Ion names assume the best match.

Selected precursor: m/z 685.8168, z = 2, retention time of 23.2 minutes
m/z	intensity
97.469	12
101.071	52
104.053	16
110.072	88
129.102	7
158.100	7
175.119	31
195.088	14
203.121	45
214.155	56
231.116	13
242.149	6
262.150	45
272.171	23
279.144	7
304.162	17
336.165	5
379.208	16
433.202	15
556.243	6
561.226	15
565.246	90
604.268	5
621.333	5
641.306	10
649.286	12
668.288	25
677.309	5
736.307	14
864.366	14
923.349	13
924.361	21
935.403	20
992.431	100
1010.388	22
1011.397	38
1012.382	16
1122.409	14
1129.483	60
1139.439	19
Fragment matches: y1 = 175.119, y2 = 304.162, y3 = 433.202, y6 = 736.307, y7 = 864.366, y8 = 935.403, y9 = 992.431, y10 = 1129.483, y10^2 = 565.246, b2 = 242.149, b3 = 379.208, y10-18^2 = 556.243, a1 = 101.071, a2 = 214.155, precursor-17^2 = 677.309, int HG = 195.088, immonium H = 110.072
Putative peptide: [+57.0215]-ALHGAQTSDEER
Estimated probability: 0.65
Alternatives: none of these - 0.35
Neutral mass: 1369.619 Da

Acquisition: Biological source: Mus musculus. Recorded for this sample: genotype: wild type. The proteins underwent trypsin digestion. Acquisition: HCD on Q Exactive Plus.